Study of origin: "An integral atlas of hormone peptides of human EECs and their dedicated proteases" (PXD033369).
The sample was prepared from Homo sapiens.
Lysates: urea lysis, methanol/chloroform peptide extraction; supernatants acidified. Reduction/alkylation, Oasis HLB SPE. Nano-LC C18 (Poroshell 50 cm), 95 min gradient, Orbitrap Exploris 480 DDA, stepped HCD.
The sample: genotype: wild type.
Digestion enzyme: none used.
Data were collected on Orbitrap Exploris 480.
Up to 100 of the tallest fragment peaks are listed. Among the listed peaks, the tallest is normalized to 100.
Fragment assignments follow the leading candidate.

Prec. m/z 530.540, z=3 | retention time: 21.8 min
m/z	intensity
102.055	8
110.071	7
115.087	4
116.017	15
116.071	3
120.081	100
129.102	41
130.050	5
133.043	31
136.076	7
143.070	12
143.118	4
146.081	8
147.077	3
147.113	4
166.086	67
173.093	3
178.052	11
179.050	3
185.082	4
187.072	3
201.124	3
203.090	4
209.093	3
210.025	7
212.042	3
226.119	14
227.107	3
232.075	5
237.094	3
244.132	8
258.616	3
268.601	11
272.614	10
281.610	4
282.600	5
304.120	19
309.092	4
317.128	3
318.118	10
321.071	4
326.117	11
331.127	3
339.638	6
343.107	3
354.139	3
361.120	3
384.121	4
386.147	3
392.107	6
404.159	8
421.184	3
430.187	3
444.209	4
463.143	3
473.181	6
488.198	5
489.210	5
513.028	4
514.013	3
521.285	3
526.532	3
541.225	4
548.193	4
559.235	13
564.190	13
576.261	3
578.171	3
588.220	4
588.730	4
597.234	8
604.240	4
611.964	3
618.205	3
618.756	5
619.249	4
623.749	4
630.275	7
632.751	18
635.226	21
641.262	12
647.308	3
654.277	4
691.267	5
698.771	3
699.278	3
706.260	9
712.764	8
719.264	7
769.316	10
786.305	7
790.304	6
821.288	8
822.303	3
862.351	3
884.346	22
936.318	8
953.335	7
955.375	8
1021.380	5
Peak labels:
- imm(F), 120.081
- y1, 166.086
- imm(C(cam)), 133.043
- y7, 884.346
- b5, 635.226
- b11++, 632.751
- b2-H2O, 226.119
- b4, 564.190
- y2, 326.117
- b5++, 318.118
- y6, 769.316
- b6, 706.260
- b2, 244.132
- b12++, 712.764
- imm(E), 102.055
- b8, 936.318
- b7, 821.288
- b10++, 597.234
- y8, 955.375
- b3, 404.159
- internal C(+57.02)C(+57.02)A, 392.107
- internal KEAC(+57.02), 489.210
- internal C(+57.02)A, 232.075
- b4++, 282.600
- internal DDKE, 488.198
- b10-H2O++, 588.220
- internal DKEA, 444.209
- internal C(+57.02)C(+57.02), 321.071
- b11-H2O++, 623.749
- internal C(+57.02)C(+57.02)AA, 463.143
- internal AD, 187.072
- internal EAC(+57.02), 361.120
- internal EAC(+57.02)-H2O, 343.107
- b3-H2O, 386.147
- b5-NH3, 618.205
Peptide call: DKC(+57.02)C(+57.02)AADDKEAC(+57.02)F
ID confidence: confident
Also possible: none
Mods: carbamidomethylation on C3, carbamidomethylation on C4 and carbamidomethylation on C12 | Formula: C62H96N18O25S3 | Intensity explained: 55% | Backbone bonds with an ion: 10 of 12 | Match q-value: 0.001 | Measured neutral mass: 1588.598 Da | Residues the ladder does not order: D1-K2, K9-E10